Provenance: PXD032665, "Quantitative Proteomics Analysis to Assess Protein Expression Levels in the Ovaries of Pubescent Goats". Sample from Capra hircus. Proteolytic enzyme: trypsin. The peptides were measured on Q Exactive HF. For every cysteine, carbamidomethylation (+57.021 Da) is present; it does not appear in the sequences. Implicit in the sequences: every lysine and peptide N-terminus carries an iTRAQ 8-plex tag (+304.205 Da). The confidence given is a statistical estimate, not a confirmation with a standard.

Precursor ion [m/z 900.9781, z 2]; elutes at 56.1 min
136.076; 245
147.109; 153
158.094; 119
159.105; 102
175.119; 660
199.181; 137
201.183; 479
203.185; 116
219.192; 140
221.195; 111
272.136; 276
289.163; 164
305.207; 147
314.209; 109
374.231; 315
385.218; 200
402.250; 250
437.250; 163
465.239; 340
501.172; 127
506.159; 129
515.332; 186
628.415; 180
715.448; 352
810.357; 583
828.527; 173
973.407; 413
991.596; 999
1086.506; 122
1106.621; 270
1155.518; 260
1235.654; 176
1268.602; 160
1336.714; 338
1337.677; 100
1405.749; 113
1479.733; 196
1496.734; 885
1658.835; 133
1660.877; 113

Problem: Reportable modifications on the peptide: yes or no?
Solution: No, there is none to report.

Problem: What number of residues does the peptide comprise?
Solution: Number of residues: 12.

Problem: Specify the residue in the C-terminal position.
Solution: Arginine [R].

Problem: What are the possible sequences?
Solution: CTEDYLSLILNR
Confidence: very high, 99%

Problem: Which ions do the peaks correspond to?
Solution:
- 136.08: immonium Y
- 158.09: y1-NH3+
- 175.12: y1+
- 272.14: y2-NH3+
- 289.16: y2+
- 314.21: LSL internal
- 385.22: y3-NH3+
- 402.25: y3+
- 437.25: a1+
- 465.24: b1+
- 515.33: y4+
- 628.42: y5+
- 715.45: y6+
- 810.36: b4+
- 828.53: y7+
- 973.41: b5+
- 991.60: y8+
- 1086.51: b6+
- 1106.62: y9+
- 1155.52: b7-H2O+
- 1235.65: y10+
- 1268.60: b8-H2O+
- 1336.71: y11+

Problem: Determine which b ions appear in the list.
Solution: b1, b4, b5 and b6.

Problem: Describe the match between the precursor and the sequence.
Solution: We calculate m/z 900.9770, so the error is +1.2 ppm.